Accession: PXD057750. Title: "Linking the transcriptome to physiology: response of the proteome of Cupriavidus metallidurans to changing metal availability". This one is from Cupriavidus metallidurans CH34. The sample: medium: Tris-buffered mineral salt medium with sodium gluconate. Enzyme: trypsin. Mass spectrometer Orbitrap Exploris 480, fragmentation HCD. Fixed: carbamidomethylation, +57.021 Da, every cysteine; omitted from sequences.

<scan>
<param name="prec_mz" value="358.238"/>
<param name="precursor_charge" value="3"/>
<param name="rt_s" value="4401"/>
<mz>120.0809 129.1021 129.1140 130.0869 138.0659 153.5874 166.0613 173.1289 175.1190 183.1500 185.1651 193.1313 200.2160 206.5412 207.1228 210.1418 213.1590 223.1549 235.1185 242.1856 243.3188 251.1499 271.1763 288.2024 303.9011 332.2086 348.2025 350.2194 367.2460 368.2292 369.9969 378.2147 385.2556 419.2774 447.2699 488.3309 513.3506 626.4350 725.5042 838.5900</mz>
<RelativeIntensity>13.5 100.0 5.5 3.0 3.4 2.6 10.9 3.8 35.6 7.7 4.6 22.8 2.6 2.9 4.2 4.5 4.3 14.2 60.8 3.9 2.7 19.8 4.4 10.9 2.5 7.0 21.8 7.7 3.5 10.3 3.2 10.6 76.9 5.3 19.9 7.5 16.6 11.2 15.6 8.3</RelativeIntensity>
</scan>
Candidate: PHLVIKPLR [almost certain, 99%]
Mods: none | Molecular formula: C51H89N15O10 | Explained intensity: 69% | Cleavages seen: 8 of 8 | Protein match: Porphobilinogen deaminase (hemC, Q1LJQ4) | Protein positions: 157-165 | Measured neutral mass: 1071.692 Da | Termini: one end was not made by the enzyme
Assigned peaks: 129.1140 -> Imm-R, 175.1190 -> y1, 185.1651 -> int. LV-CO, 193.1313 -> y3++, 207.1228 -> a2, 213.1590 -> int. LV, 223.1549 -> int. HL-CO, 235.1185 -> b2, 242.1856 -> int. IK, 251.1499 -> int. HL, 271.1763 -> y2-NH3, 288.2024 -> y2, 348.2025 -> b3, 350.2194 -> int. HLV, 367.2460 -> y3-H2O, 368.2292 -> y3-NH3, 385.2556 -> y3, 419.2774 -> a4, 447.2699 -> b4, 488.3309 -> y8++, 513.3506 -> y4, 626.4350 -> y5, 725.5042 -> y6, 838.5900 -> y7